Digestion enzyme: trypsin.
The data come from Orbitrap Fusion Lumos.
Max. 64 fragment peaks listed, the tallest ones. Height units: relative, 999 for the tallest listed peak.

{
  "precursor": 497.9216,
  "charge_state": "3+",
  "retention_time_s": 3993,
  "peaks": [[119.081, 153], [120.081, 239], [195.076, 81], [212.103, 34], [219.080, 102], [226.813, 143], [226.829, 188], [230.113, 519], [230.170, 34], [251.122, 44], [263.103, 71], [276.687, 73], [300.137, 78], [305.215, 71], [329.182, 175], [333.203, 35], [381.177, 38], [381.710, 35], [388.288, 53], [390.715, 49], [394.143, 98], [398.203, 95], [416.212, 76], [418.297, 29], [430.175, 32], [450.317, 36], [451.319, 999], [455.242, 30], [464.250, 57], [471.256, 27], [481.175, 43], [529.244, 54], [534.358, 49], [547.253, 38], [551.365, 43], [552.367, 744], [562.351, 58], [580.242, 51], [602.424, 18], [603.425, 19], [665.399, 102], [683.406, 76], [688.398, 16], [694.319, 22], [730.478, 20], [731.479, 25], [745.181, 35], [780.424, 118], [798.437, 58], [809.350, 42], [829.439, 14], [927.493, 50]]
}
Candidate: TQVSMFDMTK(tmtpro)
Match probability: 99%
PTMs: a TMTpro tag on K10 | Monoisotopic mass: 1490.7434 Da | Precursor mass error: -0.3 ppm | Bonds covered: 8 of 9 | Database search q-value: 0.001 | Species: Bdellovibrio bacteriovorus | Measured neutral mass: 1490.743 Da
Annotation:
| m/z | ion |
|---|---|
| 451.319 | y1 |
| 552.367 | y2 |
| 230.113 | b2 |
| 120.081 | immonium F |
| 329.182 | b3 |
| 780.424 | y4-H2O |
| 219.080 | SM internal |
| 665.399 | y3-H2O |
| 394.143 | MFD internal |
| 398.203 | b4-H2O |
| 683.406 | y3 |
| 416.212 | b4 |
| 276.687 | y2 2+ |
| 263.103 | FD internal |
| 305.215 | whole tag |
| 798.437 | y4 |
| 464.250 | y5-H2O 2+ |
| 529.244 | b5-H2O |
| 927.493 | y5-H2O |
| 534.358 | y2-H2O |
| 390.715 | y4-H2O 2+ |
| 481.175 | SMFD internal |
| 809.350 | b7 |
| 547.253 | b5 |
| 333.203 | y3-H2O 2+ |
| 212.103 | b2-H2O |
| 694.319 | b6 |